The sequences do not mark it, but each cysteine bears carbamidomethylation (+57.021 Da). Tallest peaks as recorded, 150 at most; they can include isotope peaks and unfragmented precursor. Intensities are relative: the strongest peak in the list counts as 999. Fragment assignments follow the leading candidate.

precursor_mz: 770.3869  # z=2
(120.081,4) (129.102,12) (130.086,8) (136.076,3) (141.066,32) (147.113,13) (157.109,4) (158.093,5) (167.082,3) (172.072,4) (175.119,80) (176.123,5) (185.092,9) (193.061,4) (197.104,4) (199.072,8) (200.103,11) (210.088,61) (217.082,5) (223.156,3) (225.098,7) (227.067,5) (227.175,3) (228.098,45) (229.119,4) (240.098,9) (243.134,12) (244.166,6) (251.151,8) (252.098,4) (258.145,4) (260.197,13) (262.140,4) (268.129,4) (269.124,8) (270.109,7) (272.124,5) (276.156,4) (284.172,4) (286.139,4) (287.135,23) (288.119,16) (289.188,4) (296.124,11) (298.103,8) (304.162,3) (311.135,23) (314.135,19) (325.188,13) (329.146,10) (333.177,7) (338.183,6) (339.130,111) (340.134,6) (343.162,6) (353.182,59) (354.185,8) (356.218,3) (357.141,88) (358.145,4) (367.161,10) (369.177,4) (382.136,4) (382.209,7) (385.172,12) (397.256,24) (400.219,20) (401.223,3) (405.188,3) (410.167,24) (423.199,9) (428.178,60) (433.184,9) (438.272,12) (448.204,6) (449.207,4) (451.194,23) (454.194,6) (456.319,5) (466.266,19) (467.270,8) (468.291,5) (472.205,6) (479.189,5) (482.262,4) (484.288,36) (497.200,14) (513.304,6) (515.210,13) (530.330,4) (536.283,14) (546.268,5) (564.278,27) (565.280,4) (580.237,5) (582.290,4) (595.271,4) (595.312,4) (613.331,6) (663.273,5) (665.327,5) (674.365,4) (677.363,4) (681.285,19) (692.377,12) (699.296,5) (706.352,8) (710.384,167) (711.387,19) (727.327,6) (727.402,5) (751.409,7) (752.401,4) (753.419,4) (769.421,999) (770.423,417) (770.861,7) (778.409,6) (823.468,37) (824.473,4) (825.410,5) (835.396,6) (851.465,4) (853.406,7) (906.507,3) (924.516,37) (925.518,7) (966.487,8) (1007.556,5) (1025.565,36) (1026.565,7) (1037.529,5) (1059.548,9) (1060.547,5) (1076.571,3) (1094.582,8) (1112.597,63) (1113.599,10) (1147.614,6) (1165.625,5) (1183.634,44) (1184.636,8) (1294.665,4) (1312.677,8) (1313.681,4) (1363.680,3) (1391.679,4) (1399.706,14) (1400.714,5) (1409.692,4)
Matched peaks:
y1 +K: 147.11
y2 +L: 260.20
y3 +H: 397.26
y4 +S: 484.29
y5 +E: 613.33
y6 +P: 710.38
y7 +L: 823.47
y8 +T: 924.52
y9 +T: 1025.57
y10 +S: 1112.60
y11 +A: 1183.63
y12 +E: 1312.68
y13 +S: 1399.71
b1 +(carb)-P: 141.07
b2 +S: 228.10
b3 +E: 357.14
b4 +A: 428.18
b5 +S: 515.21
y1-H2O: 129.10
y1-NH3: 130.09
y6-H2O: 692.38
y8-H2O: 906.51
y9-H2O: 1007.56
y10-H2O: 1094.58
y11-H2O: 1165.63
y12-H2O: 1294.67
b2-H2O: 210.09
b3-H2O: 339.13
b4-H2O: 410.17
b5-H2O: 497.20
b7-H2O: 699.30
a2: 200.10
a3: 329.15
SH-CO internal: 197.10
SE-H2O internal: 199.07
SE internal: 217.08
HL-CO internal: 223.16
SH internal: 225.10
HL internal: 251.15
SEA-H2O internal: 270.11
SEA internal: 288.12
PES-H2O internal: 296.12
PES internal: 314.14
SHL internal: 338.18
PESH internal: 451.19
PESHL internal: 564.28
b3-H2O M+1: 340.13
b3 M+1: 358.15
PESHL internal M+1: 565.28
y6 M+1: 711.39
y7 M+1: 824.47
y8 M+1: 925.52
y9 M+1: 1026.57
y10 M+1: 1113.60
y11 M+1: 1184.64
y12 M+1: 1313.68
y13 M+1: 1400.71
Best candidate: (carb)-PSEASTTLPESHLK
Estimated confidence: 99%
Could also be: none
Mods: carbamylation on the N-terminus
Formula: C65H106N18O25
Explained intensity: 37%
Protein: Pyrin and HIN domain-containing protein 1 (PYHIN1, Q6K0P9)
Organism: Homo sapiens
Neutral mass: 1538.759 Da
Order taken from the database: none

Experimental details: Taxon: Homo sapiens. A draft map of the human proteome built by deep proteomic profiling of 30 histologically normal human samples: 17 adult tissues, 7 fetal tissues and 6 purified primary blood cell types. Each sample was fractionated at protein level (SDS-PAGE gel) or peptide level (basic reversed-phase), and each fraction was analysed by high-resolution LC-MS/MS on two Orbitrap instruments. Experimental condition: clinical group: histologically normal; time: adult; material: CD4+ T cells; extract: basic reversed-phase peptide fractionation; method: basic reversed-phase fractionation, LTQ Orbitrap Elite; fraction: 21. Protease for the digest: trypsin. For these spectra the fragmentation method was HCD.